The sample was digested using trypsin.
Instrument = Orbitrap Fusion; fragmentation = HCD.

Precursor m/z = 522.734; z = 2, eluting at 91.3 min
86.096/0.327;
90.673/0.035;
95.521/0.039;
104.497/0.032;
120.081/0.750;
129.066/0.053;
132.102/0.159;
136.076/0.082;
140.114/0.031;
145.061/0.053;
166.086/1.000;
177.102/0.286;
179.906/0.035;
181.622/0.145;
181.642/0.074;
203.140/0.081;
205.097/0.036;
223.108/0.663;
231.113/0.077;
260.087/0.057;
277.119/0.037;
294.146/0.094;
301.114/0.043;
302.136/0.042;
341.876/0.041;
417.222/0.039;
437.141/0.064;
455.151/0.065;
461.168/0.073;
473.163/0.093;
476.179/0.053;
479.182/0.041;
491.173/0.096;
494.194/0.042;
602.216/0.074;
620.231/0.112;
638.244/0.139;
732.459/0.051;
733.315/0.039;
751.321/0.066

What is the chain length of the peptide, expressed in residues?
The peptide has 11 residues.

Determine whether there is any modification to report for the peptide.
No, none.

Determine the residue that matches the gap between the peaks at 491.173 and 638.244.
It works out to 147.071, which fits phenylalanine (F) (residue mass 147.068).

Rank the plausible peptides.
SGSSGDFIAGF
Match confidence: very high, 99%

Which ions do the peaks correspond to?
Imm-L/I (86.096); Imm-F (120.081); internal AG (129.066); b2 (145.061); y1 (166.086); y2-H2O (205.097); y2 (223.108); internal SGD (260.087); y3 (294.146); b4-H2O (301.114); b6-H2O (473.163); b6 (491.173); b7-H2O (620.231); b7 (638.244); b8-H2O (733.315); b8 (751.321)

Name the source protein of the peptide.
(thale cress) hypothetical protein (AT9943_LOCUS19327, A0A7G2FF25), residues 1321 to 1331 (shared; other genes: 5).